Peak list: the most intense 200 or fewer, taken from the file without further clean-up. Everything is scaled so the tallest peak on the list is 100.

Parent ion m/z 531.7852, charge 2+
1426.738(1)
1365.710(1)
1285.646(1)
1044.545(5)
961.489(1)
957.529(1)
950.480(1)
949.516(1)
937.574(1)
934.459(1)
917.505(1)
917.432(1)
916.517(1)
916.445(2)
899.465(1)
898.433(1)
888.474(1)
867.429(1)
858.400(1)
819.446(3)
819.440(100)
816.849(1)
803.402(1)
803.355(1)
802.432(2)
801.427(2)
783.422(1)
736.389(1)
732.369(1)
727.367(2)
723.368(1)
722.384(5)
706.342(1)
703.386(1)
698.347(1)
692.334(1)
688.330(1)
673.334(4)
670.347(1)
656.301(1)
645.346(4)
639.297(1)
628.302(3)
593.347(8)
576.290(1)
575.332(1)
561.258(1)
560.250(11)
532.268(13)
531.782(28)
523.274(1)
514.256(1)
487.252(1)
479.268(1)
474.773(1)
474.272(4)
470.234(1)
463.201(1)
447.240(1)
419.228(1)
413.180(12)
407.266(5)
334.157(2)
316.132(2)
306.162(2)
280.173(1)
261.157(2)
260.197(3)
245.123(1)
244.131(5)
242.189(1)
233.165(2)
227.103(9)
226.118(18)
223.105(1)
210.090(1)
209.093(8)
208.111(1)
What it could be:
#1 DKPEWFLK - 0.99
Monoisotopic mass: 1061.5546 Da
Stretches of unproven order: none
Peak labels: y2 260.197; y3 407.266; y4 593.347; y5 722.384; y6 819.440; y7^2+ 474.272; b2 244.131; b5 656.301; b7 916.445; y2-H2O 242.189; y4-H2O 575.332; y6-H2O 801.427; b2-H2O 226.118; b2-NH3 227.103; parent-NH3^2+ 523.274; parent^2+ 531.782; internal WF-CO 306.162; internal EW 316.132; internal WF 334.157; internal PEW 413.180; internal WFL 447.240; internal EWF 463.201; internal PEWF 560.250; internal PEWFL 673.334; y7^2+ iso1 474.773; internal PEWF iso1 561.258

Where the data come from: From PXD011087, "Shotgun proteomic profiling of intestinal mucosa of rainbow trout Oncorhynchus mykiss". The origin of the sample is Oncorhynchus mykiss. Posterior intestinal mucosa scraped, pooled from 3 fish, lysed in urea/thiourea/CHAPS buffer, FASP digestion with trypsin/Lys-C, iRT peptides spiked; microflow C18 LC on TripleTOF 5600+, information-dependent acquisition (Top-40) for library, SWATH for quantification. Experimental condition: material: posterior intestinal mucosa; treatment: Yersinia ruckeri biotype 1 (CSF007-82) bath exposure; time: 3 days post exposure; extract: FASP tryptic digest. Enzyme: trypsin. Instrument used: TripleTOF 5600.